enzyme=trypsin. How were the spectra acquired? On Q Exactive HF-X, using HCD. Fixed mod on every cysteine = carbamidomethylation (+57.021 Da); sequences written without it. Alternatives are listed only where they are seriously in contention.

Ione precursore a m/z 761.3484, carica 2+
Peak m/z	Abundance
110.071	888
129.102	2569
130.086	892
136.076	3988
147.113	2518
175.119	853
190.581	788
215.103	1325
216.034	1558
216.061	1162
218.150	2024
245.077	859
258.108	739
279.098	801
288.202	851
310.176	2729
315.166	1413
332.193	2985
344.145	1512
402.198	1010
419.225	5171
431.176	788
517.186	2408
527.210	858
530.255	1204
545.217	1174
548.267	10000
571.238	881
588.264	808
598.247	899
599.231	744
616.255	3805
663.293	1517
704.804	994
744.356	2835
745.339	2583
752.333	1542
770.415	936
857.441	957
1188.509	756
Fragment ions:
m/z 147.113: y(1)
m/z 310.176: y(2)
m/z 1188.509: y(10)
m/z 704.804: y(12)++
m/z 129.102: y(1)-H2O
m/z 130.086: y(1)-NH3
m/z 598.247: b(11)-NH3++
m/z 752.333: p-H2O++
m/z 136.076: Imm-Y
Best hit: IGYDDSNKGFDYK
Confidence: 90%
Competing matches: none found
Elemental formula: C68H96N16O24
Precursor mass error: +2.6 ppm
Bonds covered: 4 of 12
Observed mass: 1520.682 Da
Stretches of unproven order: G2-Y3, D4-D11